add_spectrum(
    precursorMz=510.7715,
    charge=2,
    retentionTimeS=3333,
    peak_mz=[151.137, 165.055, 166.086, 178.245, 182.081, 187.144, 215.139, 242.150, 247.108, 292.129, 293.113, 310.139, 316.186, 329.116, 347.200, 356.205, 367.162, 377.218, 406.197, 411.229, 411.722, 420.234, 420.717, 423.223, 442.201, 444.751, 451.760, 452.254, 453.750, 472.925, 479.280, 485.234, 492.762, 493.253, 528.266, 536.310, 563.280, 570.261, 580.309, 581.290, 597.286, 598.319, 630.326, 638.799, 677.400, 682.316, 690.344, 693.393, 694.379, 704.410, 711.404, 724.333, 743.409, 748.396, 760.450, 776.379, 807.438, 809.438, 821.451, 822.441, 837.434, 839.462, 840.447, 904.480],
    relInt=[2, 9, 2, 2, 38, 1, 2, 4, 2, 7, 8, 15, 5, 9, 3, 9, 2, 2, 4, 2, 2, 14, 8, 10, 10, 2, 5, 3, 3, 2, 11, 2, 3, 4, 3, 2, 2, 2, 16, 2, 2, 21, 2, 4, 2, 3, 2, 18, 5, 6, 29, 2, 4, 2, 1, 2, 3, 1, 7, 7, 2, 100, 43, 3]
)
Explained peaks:
182.081: y1
187.144: internal-TI-CO
215.139: internal-TI
242.150: internal-LQ
292.129: y2-H2O
293.113: y2-NH3
310.139: y2
316.186: internal-TTI
367.162: b4-NH3
406.197: y3-NH3
423.223: y3
485.234: b5
536.310: y4
580.309: b6-H2O
581.290: b6-NH3
598.319: b6
693.393: b7-H2O
694.379: b7-NH3
711.404: b7
821.451: b8-H2O
822.441: b8-NH3
839.462: b8
Shortlist:
* QPGTTILQY 0.80
* QDLLQLQY 0.15
More than one sequence is compatible with the scan.
Precursor neutral mass: 1019.528 Da
Further peaks fit a co-eluting peptide: ALDEVFTKV (2+), giving b5 528.266, b7 776.379, y7 837.434, b8 904.480

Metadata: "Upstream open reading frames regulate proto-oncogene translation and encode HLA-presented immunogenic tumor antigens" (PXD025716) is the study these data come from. Derived from Homo sapiens. Sample details: material: CD34-enriched hematopoietic progenitor cells from mobilized blood; clinical group: benign (no hematological malignancy); extract: HLA class I peptides (W6/32 immunoaffinity); method: nano-LC-MS/MS, Orbitrap Fusion Lumos, CID, positive. No protease was used to prepare these peptides. Tandem mass spectra were obtained by CID.